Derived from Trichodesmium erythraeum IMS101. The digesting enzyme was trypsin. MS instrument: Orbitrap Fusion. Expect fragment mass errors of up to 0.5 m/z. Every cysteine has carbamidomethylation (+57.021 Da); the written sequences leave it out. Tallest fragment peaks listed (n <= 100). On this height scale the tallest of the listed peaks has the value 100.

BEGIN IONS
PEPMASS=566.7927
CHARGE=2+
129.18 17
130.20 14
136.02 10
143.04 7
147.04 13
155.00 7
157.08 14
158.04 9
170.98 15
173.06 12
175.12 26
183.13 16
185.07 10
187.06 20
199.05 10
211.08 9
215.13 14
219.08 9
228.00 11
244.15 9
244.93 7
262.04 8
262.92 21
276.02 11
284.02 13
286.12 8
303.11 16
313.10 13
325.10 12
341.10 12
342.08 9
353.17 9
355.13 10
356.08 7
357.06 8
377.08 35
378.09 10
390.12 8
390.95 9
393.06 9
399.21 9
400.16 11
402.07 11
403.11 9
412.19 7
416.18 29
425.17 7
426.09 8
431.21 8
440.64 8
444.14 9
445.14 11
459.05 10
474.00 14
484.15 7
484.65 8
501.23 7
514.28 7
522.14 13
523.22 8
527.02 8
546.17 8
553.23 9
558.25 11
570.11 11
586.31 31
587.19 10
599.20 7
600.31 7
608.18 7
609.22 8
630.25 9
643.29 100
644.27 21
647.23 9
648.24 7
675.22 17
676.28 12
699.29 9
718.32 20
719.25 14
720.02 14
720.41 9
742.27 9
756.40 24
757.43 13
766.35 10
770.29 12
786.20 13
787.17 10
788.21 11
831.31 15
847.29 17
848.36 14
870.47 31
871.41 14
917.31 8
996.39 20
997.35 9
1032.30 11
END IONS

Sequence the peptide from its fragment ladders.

For the precursor at m/z 566.7927 in charge state 2+, the neutral mass is 1131.571 Da.

In the y series, reading runs from the C-terminus and begins at water plus a proton (19.018):
y1 175.12: +156.10 = R
y2 303.11: +127.99 = K/Q
y3 416.18: +113.07 = L/I
y5 586.31: +170.13 = a gap, perhaps A + V, or G + L/I
y6 643.29: +56.98 = G
y7 756.40: +113.11 = L/I
y8 870.47: +114.07 = N
Spacing between the final y ion and MH+: 262.11 = a gap, perhaps D + F, or D + M(+15.99), or M + M, or V + Y

Reading from the N-terminal end, the b series starts at a proton (1.007):
b2 262.92: +261.91 = a gap, perhaps D + F, or D + M(+15.99), or M + M, or V + Y
b3 377.08: +114.16 = N

That gives <261.91>NLG<170.13>L(K/Q)R; these steps do not settle the rest. Mass does not tell L from I, so L stands for either.

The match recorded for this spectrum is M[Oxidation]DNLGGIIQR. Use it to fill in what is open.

261.91 Da is M[Oxidation]D, whose residues add up to 262.062.
170.13 Da is GI, whose residues add up to 170.106.
The peptide's calculated mass is 1131.571 Da.

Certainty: 99%
What each peak is: 643.29: y6, 377.08: b3, 586.31: y5, 870.47: y8, 416.18: y3, 175.12: y1, 756.40: y7, 262.92: b2, 644.27: y6 isotope, 303.11: y2, 871.41: y8 isotope, 157.08: y1-H2O, 757.43: y7 isotope, 378.09: b3 isotope, 699.29: b7-H2O, 399.21: y3-NH3, 286.12: y2-NH3